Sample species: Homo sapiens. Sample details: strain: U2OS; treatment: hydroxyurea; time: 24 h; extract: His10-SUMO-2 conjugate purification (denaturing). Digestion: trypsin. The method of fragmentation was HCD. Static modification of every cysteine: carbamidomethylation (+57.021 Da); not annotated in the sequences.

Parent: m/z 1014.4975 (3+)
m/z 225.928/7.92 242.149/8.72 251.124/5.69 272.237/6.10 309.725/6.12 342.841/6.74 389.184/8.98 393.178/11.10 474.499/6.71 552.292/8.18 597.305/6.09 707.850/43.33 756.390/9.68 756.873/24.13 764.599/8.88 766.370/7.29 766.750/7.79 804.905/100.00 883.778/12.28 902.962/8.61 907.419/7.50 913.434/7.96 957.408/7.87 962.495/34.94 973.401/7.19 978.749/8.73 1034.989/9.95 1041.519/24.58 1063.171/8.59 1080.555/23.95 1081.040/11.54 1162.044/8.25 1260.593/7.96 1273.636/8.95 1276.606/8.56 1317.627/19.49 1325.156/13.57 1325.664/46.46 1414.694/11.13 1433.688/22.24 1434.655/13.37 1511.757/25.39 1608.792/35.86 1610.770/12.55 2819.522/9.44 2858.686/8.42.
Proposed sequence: SAFSPYQTPVAHFPPPPEEPTATAAFGAR (confidence 0.90)
Molecular formula: C141H201N35O41
Mass error: -0.4 ppm
Taxon: Homo sapiens
Observed mass: 3040.471 Da
Residues whose order the peaks leave open: S1-S4, P5-T8, P9-F13, P17-E19, P20-R29
Peak assignments: {"internal-PYQ": 389.18, "b4": 393.18, "internal-PVAHF": 552.29, "y14++": 707.85, "y15++": 756.39, "b14-H2O++": 756.87, "y16++": 804.91, "y10": 962.50, "y21++": 1080.56, "y13": 1317.63, "y25++": 1325.16, "y14": 1414.69, "b13": 1433.69, "y15": 1511.76, "y16": 1608.79, "b15-NH3": 1610.77}